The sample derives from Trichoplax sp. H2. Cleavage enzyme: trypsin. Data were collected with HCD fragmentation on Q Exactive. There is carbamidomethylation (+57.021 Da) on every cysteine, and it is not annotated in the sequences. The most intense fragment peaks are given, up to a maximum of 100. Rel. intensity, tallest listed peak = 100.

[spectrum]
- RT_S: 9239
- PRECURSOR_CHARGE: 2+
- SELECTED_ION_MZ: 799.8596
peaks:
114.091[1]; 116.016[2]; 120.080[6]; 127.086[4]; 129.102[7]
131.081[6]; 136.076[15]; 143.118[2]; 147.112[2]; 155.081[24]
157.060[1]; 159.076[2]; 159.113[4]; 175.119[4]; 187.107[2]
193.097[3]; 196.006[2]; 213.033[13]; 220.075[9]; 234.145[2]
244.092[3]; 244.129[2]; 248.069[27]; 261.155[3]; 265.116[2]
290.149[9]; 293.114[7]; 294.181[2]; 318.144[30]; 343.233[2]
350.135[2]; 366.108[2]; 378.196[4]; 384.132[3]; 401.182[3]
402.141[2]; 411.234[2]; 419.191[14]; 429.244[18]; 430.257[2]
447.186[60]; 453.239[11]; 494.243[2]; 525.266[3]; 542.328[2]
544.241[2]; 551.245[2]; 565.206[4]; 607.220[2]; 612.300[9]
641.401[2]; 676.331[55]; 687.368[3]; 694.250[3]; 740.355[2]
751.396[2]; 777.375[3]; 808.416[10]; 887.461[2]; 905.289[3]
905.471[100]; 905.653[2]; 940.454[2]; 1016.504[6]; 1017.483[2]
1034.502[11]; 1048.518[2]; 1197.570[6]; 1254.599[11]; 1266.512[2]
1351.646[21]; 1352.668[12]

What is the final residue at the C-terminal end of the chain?
Lysine (K).

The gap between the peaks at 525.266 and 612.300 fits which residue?
The distance between the peaks is 87.034, which fits the residue mass of serine (S), 87.032.

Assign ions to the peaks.
147.112: y1+ +K
234.145: y2+ +S
378.196: y4+ +SG
525.266: y5+ +F
612.300: y6+ +S
808.416: y8+ +PV
905.471: y9+ +P
453.239: y9++
1034.502: y10+ +E
1197.570: y11+ +Y
1254.599: y12+ +G
1351.646: y13+ +P
676.331: y13++
248.069: b2+ +SC
402.141: b4+ +PG
565.206: b5+ +Y
694.250: b6+ +E
129.102: y1-H2O+
887.461: y9-H2O+
1016.504: y10-H2O+
1017.483: y10-NH3+
384.132: b4-H2O+
220.075: a2+
127.086: internal PG-CO
155.081: internal PG
159.113: internal VS-CO
187.107: internal VS
265.116: internal YE-CO
293.114: internal YE
294.181: internal PPV
318.144: internal PGY
350.135: internal GYE
447.186: internal PGYE
544.241: internal PGYEP
120.080: imm F
136.076: imm Y

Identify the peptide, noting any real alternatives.
SCPGYEPPVSFSGSK
ID confidence: 99%

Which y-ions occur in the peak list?
y1, y2, y4, y5, y6, y8, y9, y10, y11, y12 and y13.

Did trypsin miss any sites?
Missed sites: 0.

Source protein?
Agrin (TRIADDRAFT_57635, B3S003, Trichoplax adhaerens), residues 1372 to 1386.